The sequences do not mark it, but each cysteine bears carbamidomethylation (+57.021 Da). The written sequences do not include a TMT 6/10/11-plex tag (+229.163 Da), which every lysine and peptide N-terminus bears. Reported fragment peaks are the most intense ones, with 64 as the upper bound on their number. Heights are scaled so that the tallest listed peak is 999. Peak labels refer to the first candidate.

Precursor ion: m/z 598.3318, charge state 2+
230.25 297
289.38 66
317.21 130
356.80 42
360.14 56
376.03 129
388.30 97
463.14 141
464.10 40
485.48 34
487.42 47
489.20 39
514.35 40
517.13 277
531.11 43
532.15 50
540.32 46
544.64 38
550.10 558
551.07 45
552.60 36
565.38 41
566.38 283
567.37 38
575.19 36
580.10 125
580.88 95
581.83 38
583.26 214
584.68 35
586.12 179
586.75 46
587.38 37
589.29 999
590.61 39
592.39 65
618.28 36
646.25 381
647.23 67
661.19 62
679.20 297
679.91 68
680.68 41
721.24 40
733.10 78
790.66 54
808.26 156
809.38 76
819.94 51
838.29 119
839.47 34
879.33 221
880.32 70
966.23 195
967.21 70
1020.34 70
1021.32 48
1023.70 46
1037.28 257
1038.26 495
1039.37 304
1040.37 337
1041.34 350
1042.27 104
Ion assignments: y1 at 376.03, y2 at 463.14, y3 at 550.10, y4 at 679.20, y5 at 808.26, y6 at 879.33, b1 at 317.21, b2 at 388.30, b3 at 517.13, b4 at 646.25, b5 at 733.10, y3-H2O at 532.15, y4-H2O at 661.19, a2 at 360.14, a3 at 489.20, prec-H2O++ at 589.29, y2 13C at 464.10, y3 13C at 551.07, b4 13C at 647.23, y5 13C at 809.38, y6 13C at 880.32
Putative IDs: {"SAEESSK": "confident"}
Calculated mass: 1194.6498 Da | Bond coverage: 6 of 6 | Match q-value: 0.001 | From protein: Protein ELYS (Ahctf1, Q8CJF7) | Order not shown by the fragments: none

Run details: Organisms in this study: Homo sapiens and Mus musculus. The peptides come from proteins digested with trypsin. The experiment used CID for fragmentation. MS2 resolution: low (0.5 m/z tolerance).